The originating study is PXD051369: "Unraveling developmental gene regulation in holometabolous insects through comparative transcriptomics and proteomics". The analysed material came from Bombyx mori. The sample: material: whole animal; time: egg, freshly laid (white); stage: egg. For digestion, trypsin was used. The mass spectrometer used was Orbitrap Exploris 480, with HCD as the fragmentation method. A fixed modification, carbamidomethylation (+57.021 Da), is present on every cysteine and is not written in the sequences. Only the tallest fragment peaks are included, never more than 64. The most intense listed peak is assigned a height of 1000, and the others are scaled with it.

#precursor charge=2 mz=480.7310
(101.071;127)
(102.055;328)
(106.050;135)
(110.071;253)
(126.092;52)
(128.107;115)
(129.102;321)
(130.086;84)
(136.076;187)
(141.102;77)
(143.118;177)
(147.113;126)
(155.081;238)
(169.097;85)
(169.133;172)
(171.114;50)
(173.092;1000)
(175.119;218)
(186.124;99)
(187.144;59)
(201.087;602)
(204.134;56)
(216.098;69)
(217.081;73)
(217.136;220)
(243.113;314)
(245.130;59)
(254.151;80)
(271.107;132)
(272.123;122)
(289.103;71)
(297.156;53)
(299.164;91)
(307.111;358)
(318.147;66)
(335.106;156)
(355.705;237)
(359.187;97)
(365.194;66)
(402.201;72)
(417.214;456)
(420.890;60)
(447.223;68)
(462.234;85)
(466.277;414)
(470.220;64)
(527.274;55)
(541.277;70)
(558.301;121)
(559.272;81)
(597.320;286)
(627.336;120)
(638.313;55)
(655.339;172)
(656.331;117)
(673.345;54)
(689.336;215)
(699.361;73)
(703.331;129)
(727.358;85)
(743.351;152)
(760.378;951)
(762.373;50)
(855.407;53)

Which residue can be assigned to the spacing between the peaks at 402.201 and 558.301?
Subtraction gives 156.100, which matches the residue mass of arginine (R) (156.101).

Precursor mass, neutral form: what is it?
With 1.00728 as the proton mass, (m/z − 1.00728) × 2 = 959.447 Da.

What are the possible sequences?
AEAMRPAQS - very high

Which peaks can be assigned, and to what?
immonium Q 101.07, immonium E 102.06, y1 106.05, a2 173.09, b2 201.09, y2-H2O 216.10, y2-NH3 217.08, b3 272.12, int(PAQ) 297.16, int(AMR) 359.19, y4 402.20, y5-NH3 541.28, y5 558.30, b5 559.27, b6-H2O 638.31, b6 656.33, y6 689.34, a7 699.36, b7 727.36, y7-NH3 743.35, y7 760.38, b8 855.41

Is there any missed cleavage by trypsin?
No missed sites.

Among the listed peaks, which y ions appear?
y1, y4, y5, y6 and y7.